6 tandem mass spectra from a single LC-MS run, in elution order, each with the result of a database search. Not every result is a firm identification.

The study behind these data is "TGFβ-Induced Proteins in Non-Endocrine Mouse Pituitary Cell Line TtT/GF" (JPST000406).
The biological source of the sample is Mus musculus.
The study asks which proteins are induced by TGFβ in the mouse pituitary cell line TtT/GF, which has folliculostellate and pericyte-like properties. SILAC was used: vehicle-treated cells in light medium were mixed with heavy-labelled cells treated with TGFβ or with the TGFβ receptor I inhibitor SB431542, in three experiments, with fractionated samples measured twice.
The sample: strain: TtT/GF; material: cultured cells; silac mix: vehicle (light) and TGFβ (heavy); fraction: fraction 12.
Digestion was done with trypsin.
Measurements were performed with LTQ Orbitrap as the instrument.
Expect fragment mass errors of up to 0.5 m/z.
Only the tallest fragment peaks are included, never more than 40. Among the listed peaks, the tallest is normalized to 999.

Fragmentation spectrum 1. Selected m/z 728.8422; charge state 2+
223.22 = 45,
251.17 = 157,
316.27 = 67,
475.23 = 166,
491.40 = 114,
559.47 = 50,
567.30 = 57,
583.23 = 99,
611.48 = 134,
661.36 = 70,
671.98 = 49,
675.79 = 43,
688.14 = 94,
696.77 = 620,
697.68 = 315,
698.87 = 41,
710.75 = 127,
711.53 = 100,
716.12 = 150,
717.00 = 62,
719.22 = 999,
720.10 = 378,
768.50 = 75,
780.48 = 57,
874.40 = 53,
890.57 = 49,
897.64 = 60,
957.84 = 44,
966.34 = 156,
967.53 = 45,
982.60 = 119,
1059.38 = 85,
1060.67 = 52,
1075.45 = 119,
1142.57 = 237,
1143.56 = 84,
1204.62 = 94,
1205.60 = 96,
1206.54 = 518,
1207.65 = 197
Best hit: HIM(+15.99)GQNVADYMR(+6.02)
Assignment confidence: medium
Other candidates: HIMGQNVADYM(+15.99)R(+6.02), very low
These differ only in where the modification sits.
Peak assignments (first sequence): 223.22 -> a2, 251.17 -> b2, 475.23 -> y3, 583.23 -> b5, 661.36 -> y5, 874.40 -> y7, 982.60 -> b9, 1059.38 -> y9, 1206.54 -> y10, 1207.65 -> y10 iso1

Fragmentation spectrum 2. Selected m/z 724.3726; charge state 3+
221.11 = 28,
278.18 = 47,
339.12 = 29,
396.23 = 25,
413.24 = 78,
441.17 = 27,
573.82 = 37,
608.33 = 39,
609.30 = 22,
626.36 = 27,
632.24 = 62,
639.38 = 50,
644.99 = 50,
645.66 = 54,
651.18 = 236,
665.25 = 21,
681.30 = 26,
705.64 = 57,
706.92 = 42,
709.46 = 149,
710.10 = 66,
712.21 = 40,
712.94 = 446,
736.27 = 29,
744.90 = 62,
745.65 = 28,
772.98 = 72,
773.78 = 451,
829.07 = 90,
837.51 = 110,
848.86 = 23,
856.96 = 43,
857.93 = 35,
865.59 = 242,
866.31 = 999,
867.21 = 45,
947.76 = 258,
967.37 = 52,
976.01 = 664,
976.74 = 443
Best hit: GYGYGQGAGTLSTDK(+6.02)GESLGIK(+6.02)
Assignment confidence: fairly high
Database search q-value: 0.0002; Residues whose order the peaks leave open: G1-Y2, A8-L11, S12-K15, G16-K22
Peak assignments: 221.11 -> b2, 278.18 -> b3, 441.17 -> b4, 573.82 -> y11²⁺, 608.33 -> b6-H2O, 626.36 -> b6, 651.18 -> y20³⁺, 709.46 -> y7, 744.90 -> y15²⁺, 773.78 -> y16²⁺, 837.51 -> y17²⁺, 866.31 -> y18²⁺, 947.76 -> y19²⁺, 976.01 -> y20²⁺

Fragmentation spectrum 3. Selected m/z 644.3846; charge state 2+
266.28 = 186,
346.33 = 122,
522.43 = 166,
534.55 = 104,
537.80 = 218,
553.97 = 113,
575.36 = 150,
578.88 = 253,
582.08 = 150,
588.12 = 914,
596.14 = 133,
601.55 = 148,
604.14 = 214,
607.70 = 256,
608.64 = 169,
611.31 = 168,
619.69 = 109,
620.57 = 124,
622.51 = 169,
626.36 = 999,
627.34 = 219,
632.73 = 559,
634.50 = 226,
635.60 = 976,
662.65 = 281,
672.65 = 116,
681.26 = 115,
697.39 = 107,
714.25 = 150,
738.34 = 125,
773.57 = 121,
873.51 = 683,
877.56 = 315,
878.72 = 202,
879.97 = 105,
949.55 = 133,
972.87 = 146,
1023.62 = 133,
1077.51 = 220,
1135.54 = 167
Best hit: LPEASQSPLVLK(+6.02)
Assignment confidence: high
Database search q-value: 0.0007; Residues whose order the peaks leave open: E3-A4, S5-Q6, P8-V10
Peak assignments: 266.28 -> y2, 575.36 -> y5, 588.12 -> y11²⁺, 626.36 -> b6, 627.34 -> b6 iso1, 635.60 -> prec-H2O²⁺, 662.65 -> y6, 773.57 -> y7-NH3, 877.56 -> y8, 878.72 -> y8 iso1, 1077.51 -> y10, 1135.54 -> b11

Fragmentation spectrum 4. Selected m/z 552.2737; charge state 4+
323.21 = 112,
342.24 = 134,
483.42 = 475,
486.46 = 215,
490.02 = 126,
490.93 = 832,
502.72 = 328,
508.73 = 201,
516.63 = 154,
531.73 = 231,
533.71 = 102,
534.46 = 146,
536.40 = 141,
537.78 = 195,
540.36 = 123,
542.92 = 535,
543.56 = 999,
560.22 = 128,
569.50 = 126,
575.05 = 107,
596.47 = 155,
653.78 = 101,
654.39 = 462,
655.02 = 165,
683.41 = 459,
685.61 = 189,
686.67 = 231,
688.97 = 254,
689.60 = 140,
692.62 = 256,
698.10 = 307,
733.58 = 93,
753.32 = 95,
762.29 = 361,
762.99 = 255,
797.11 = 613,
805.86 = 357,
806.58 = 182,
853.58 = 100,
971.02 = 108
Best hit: MPHVQYIHTEASESLC(+57.02)GLK(+6.02)
Assignment confidence: high
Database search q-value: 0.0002; Residues whose order the peaks leave open: P2-A11
Peak assignments: 323.21 -> y3, 342.24 -> y6²⁺, 483.42 -> y4, 537.78 -> b14³⁺, 596.47 -> y5, 654.39 -> b11²⁺, 683.41 -> y6, 685.61 -> b18³⁺, 688.97 -> b12-H2O²⁺, 692.62 -> y18³⁺, 698.10 -> b12²⁺, 762.29 -> b13²⁺, 797.11 -> b14-H2O²⁺, 805.86 -> b14²⁺, 853.58 -> b15-H2O²⁺, 971.02 -> b17²⁺

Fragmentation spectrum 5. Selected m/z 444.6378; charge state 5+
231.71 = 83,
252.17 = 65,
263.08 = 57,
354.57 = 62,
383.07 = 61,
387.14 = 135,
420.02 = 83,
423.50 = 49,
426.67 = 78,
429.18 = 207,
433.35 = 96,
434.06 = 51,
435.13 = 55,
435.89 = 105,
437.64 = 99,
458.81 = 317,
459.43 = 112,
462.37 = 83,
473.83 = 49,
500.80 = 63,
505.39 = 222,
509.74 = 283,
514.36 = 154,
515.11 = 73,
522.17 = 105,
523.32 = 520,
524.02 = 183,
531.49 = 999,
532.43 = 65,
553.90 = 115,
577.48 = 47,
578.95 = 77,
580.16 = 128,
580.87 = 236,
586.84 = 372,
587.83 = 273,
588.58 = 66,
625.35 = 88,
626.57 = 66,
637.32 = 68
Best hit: AISHEHSPSDLEAHFVPLVK(+6.02)
Assignment confidence: fairly high
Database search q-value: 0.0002; Residues whose order the peaks leave open: A1-S9, E12-F15, P17-L18, V19-K20
Peak assignments: 231.71 -> y4²⁺, 252.17 -> y2, 387.14 -> y10³⁺, 458.81 -> y8²⁺ or b13³⁺, 462.37 -> y4, 473.83 -> b9²⁺, 523.32 -> y9²⁺, 531.49 -> b10²⁺, 553.90 -> b15³⁺, 580.16 -> y10²⁺, 586.84 -> b16³⁺, 637.32 -> y11²⁺

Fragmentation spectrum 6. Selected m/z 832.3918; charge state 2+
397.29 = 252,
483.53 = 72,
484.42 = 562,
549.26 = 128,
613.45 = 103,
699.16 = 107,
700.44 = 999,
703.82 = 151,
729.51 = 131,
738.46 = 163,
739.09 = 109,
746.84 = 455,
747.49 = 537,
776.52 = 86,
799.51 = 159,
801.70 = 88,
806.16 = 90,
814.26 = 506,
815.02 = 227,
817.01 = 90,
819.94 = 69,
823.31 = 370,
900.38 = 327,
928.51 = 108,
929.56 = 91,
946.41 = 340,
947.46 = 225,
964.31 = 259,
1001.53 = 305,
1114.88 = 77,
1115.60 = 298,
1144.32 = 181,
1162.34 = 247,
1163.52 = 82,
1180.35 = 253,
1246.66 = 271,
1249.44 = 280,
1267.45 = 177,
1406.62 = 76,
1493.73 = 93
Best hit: GISC(+57.02)MNTTVSESPFK(+6.02)
Assignment confidence: high
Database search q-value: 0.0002; Residues whose order the peaks leave open: G1-I2, P13-K15
Peak assignments: 397.29 -> y3, 484.42 -> y4, 549.26 -> b5, 613.45 -> y5, 700.44 -> y6, 703.82 -> y12²⁺, 738.46 -> y13-H2O²⁺, 747.49 -> y13²⁺, 799.51 -> y7, 823.31 -> prec-H2O²⁺, 900.38 -> y8, 946.41 -> b9-H2O, 964.31 -> b9, 1001.53 -> y9, 1115.60 -> y10, 1180.35 -> b11, 1246.66 -> y11, 1249.44 -> b12-H2O, 1267.45 -> b12, 1406.62 -> y12, 1493.73 -> y13